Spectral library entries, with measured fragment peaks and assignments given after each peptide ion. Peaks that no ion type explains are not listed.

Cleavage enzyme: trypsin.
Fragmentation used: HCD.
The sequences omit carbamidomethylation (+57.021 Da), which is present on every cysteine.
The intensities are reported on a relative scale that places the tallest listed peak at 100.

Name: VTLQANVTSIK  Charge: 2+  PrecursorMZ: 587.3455
84.045 12% = imm. Q-NH3; 84.081 14% = imm. K-NH3; 86.097 100% = imm. L/I; 101.071 25% = imm. Q;
129.102 20% = y1-H2O; 130.086 7% = y1-NH3; 147.112 15% = y1; 172.108 11% = int(QA-CO);
173.128 39% = a2; 183.112 21% = b2-H2O; 187.143 26% = int(TL-CO); 197.128 6% = int(TL-H2O);
200.102 9% = int(QA); 201.123 34% = b2; 215.138 9% = int(TL); 242.149 16% = int(LQ);
296.195 14% = b3-H2O; 347.227 9% = y3; 421.738 7% = y8-H2O^2; 448.275 15% = y4;
661.388 10% = y6; 732.423 36% = y7; 843.455 14% = y8-NH3; 860.481 25% = y8;
973.566 15% = y9; 1074.612 6% = y10
Confidence in the match: 99%